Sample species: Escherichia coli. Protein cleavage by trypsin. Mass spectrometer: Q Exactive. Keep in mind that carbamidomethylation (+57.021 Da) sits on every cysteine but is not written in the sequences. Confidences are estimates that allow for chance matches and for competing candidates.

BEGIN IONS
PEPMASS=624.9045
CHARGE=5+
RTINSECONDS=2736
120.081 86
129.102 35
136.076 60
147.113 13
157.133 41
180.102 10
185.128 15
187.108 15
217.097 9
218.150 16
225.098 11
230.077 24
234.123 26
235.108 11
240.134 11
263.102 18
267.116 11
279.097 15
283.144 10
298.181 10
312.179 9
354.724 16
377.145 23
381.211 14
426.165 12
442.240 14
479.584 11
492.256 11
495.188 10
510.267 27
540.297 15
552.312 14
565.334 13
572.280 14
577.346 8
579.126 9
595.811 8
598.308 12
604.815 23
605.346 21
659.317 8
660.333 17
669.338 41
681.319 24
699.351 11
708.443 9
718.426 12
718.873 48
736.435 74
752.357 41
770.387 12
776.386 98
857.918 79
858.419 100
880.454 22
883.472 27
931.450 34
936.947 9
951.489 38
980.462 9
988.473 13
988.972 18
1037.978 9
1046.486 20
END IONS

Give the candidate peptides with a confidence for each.
ALSHTLLM[Oxidation]FDNFYDVEEKAKAGNEYAK (0.99)

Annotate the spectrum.
120.081 Imm-F, 129.102 y1-H2O+, 136.076 Imm-Y, 147.113 y1+, 157.133 a2+, 185.128 b2+, 218.150 y2+, 225.098 internal SH, 230.077 internal DN, 235.108 internal YA, 263.102 internal FD, 279.097 internal YD, 312.179 b6++, 377.145 internal FDN, 381.211 y3+, 426.165 internal FYD, 442.240 b8++, 479.584 y13+++, 492.256 b5-H2O+, 510.267 b5+, 540.297 y10++, 572.280 y15+++, 595.811 y11-H2O++, 604.815 y11++, 605.346 b6-H2O+, 659.317 y17+++, 660.333 y12-H2O++, 669.338 y12++, 681.319 y6+, 708.443 a7+, 718.426 b7-H2O+, 718.873 y13++, 736.435 b7+, 752.357 y7+, 776.386 y14++, 857.918 y15++, 858.419 y15++ iso1, 880.454 y8+, 883.472 b8+, 931.450 y16++, 951.489 y9+, 988.473 y17++, 988.972 y17++ iso1

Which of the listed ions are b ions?
b2, b5, b6, b7 and b8.

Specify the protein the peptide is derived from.
Aconitate hydratase B (acnB, P36683), residues 118 to 144.

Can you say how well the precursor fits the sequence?
The deviation from the calculated m/z of 624.9055 is -1.6 ppm.